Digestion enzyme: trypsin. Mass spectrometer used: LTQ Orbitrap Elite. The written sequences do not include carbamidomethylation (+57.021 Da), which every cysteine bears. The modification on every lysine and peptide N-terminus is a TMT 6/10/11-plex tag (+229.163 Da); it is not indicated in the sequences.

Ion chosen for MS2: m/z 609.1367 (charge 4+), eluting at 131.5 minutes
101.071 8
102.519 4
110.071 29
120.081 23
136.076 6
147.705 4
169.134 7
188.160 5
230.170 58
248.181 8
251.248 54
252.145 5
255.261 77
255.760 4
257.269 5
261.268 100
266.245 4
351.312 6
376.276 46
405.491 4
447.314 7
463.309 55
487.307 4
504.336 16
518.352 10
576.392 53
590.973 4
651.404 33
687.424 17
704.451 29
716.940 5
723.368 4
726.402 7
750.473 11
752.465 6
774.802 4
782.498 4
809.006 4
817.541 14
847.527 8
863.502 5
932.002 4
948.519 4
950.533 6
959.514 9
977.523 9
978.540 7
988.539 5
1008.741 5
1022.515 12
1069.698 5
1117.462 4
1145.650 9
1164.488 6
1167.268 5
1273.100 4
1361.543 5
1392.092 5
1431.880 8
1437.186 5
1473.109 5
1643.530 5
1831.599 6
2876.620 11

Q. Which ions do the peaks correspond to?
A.
y1+ +K 376.28
y2+ +S 463.31
y3+ +L 576.39
y4+ +Q 704.45
y5+ +L 817.54
b6++ 716.94
b7++ +A 752.47
b8++ +L 809.01
y4-NH3+ 687.42
Q immonium 101.07
F immonium 120.08
cleaved tag 230.17

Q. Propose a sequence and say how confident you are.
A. KFPKEDALLQLSK
Match confidence: 0.99

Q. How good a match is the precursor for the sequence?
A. The mass error is 0.0 ppm, as the calculated m/z is 609.1367.

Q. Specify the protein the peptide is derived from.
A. Ceramide synthetase (MGAL_10B033596, A0A8B6CPJ0), residues 89 to 101.